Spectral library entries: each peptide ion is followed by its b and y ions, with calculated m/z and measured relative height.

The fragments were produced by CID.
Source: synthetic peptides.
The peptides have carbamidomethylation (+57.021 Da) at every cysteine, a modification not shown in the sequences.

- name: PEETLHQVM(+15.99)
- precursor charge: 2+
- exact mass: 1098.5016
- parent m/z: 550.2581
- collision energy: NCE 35
166.053/31 = y1
227.103/49 = b2
265.122/32 = y2
322.165/2 = y5 2+
354.172/4 = b6 2+
356.145/43 = b3
393.180/26 = y3
418.201/97 = b7 2+
437.210/3 = y7 2+
457.193/16 = b4
467.735/75 = b8 2+
501.732/2 = y8 2+
530.239/85 = y4
570.277/16 = b5
643.323/22 = y5
707.336/69 = b6
744.371/42 = y6
835.394/52 = b7
873.413/89 = y7
934.463/100 = b8
1002.456/22 = y8

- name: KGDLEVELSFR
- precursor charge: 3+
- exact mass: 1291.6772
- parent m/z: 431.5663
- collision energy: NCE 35
175.119/8 = y1
205.113/6 = y3 2+
261.655/39 = y4 2+
272.142/6 = b5 2+
301.151/3 = b3
322.187/55 = y2
326.177/16 = y5 2+
375.711/33 = y6 2+
386.198/72 = b7 2+
409.219/100 = y3
414.235/13 = b4
440.232/1 = y7 2+
442.740/25 = b8 2+
486.256/37 = b9 2+
496.774/1 = y8 2+
522.303/85 = y4
543.277/66 = b5
554.288/1 = y9 2+
559.790/2 = b10 2+
582.798/3 = y10 2+
642.346/52 = b6
651.346/30 = y5
750.414/4 = y6
771.388/57 = b7
884.472/4 = b8

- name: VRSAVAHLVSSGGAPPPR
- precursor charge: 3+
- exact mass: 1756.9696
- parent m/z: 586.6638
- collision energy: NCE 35
233.642/5 = y4 2+
272.172/1 = y2
361.209/47 = b7 2+
369.224/6 = y3
417.751/83 = b8 2+
462.749/4 = y10 2+
466.277/64 = y4
467.285/75 = b9 2+
510.801/25 = b10 2+
513.314/4 = b5
519.291/3 = y11 2+
537.314/9 = y5
554.317/15 = b11 2+
594.336/14 = y6
611.339/24 = b13 2+
623.339/3 = y13 2+
646.857/100 = b14 2+
651.357/25 = y7
695.383/6 = b15 2+
708.391/1 = y15 2+
721.410/11 = b7
738.389/19 = y8
743.910/2 = b16 2+
751.907/1 = y16 2+
825.421/48 = y9
834.494/3 = b8
924.490/21 = y10
933.563/2 = b9
1037.574/3 = y11
1292.707/2 = b14

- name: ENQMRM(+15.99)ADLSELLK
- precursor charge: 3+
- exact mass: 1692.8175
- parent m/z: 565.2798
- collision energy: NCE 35
187.144/1 = y3 2+
244.093/2 = b2
260.197/4 = y2
330.150/2 = b5 2+
351.723/7 = y6 2+
372.151/2 = b3
373.281/3 = y3
403.668/3 = b6 2+
409.237/11 = y7 2+
439.186/6 = b7 2+
444.755/2 = y8 2+
496.700/8 = b8 2+
502.324/9 = y4
503.192/3 = b4
518.273/17 = y9 2+
553.242/100 = b9 2+
589.356/45 = y5
596.324/65 = y10 2+
661.279/9 = b11 2+
661.844/34 = y11 2+
702.440/38 = y6
717.821/5 = b12 2+
725.873/28 = y12 2+
774.363/6 = b13 2+
782.895/2 = y13 2+
817.467/41 = y7
888.504/26 = y8
1035.539/2 = y9

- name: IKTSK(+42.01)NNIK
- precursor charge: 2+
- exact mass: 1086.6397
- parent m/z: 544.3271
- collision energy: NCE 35
242.186/22 = b2
260.197/1 = y2
343.234/4 = b3
357.711/1 = b6 2+
374.240/3 = y3
414.732/2 = b7 2+
430.266/2 = b4
471.274/12 = b8 2+
487.785/22 = y8 2+
488.283/15 = y4
600.372/3 = b5
658.388/4 = y5
714.414/2 = b6
745.420/18 = y6
828.457/15 = b7
846.468/100 = y7
941.541/16 = b8